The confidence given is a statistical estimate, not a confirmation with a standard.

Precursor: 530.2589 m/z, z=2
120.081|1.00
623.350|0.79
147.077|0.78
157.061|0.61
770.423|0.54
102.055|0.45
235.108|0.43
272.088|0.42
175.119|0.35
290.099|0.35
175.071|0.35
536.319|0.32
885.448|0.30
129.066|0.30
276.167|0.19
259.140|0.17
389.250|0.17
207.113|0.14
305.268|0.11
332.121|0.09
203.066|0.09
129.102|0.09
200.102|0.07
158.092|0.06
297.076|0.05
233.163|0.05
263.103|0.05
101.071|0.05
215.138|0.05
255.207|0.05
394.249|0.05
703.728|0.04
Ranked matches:
1. SSDFSFITR, confident
Modified residues: none | Theoretical neutral mass: 1058.5033 Da | Precursor mass error: -0.0 ppm | Share of listed intensity explained: 84% | Species: Cupriavidus necator
Identified fragments:
| m/z | ion |
|---|---|
| 120.081 | imm(F) |
| 623.350 | y5 |
| 147.077 | a2 |
| 157.061 | b2-H2O |
| 770.423 | y6 |
| 235.108 | internal FS |
| 272.088 | b3-H2O |
| 175.119 | y1 |
| 290.099 | b3 |
| 175.071 | b2 |
| 536.319 | y4 |
| 885.448 | y7 |
| 276.167 | y2 |
| 259.140 | y2-NH3 |
| 389.250 | y3 |
| 207.113 | internal FS-CO |
| 203.066 | internal SD |
| 158.092 | y1-NH3 |
| 263.103 | internal DF |
| 215.138 | internal IT |

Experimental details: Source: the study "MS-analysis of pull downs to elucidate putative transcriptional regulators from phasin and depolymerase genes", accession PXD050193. Species: Cupriavidus necator H16. Recorded for this sample: strain: Re2058/pCB113 (derived from H16); material: promoter pull-down eluate from crude protein extract; medium: mineral salts medium with canola oil and urea; treatment: promoter DNA pull-down. For digestion, trypsin was used. MS/MS acquired on Q Exactive HF. The peak lists were processed by MaxQuant, which moves fragments of known charge to their 1+ m/z.